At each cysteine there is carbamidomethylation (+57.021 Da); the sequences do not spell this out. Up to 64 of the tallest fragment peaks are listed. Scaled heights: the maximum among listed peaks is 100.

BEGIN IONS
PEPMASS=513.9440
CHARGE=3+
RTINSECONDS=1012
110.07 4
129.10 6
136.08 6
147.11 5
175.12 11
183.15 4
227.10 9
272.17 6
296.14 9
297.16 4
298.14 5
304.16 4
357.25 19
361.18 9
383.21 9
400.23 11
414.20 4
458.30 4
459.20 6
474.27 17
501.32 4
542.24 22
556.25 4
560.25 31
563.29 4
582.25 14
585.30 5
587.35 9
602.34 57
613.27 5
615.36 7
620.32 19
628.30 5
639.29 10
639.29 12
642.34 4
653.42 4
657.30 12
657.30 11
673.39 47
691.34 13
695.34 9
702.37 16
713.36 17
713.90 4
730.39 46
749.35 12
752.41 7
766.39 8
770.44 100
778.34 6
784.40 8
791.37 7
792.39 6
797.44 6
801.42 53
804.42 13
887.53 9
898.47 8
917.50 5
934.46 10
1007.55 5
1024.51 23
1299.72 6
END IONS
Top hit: TGHYTPIPAGSTPLK
Match probability: 0.99
Monoisotopic mass: 1538.8093 Da
Intensity explained: 34%
Bond coverage: 9 of 14
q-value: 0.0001
Species: Chlamydomonas reinhardtii
Precursor neutral mass: 1538.810 Da
Residues the ladder does not order: T1-H3, A9-S11, P13-L14
Ion assignments: 147.11 [y1], 357.25 [y3], 458.30 [y4], 673.39 [y7], 770.44 [y8], 296.14 [b3], 459.20 [b4], 560.25 [b5], 657.30 [b6], 129.10 [y1-H2O], 542.24 [b5-H2O], 639.29 [b6-H2O], 414.20 [internal PAGST], 110.07 [imm H], 136.08 [imm Y]

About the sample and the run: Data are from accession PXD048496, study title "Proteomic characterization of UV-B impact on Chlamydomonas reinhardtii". The sample was prepared from Chlamydomonas reinhardtii. Protein cleavage by trypsin. Data were collected on Q Exactive HF.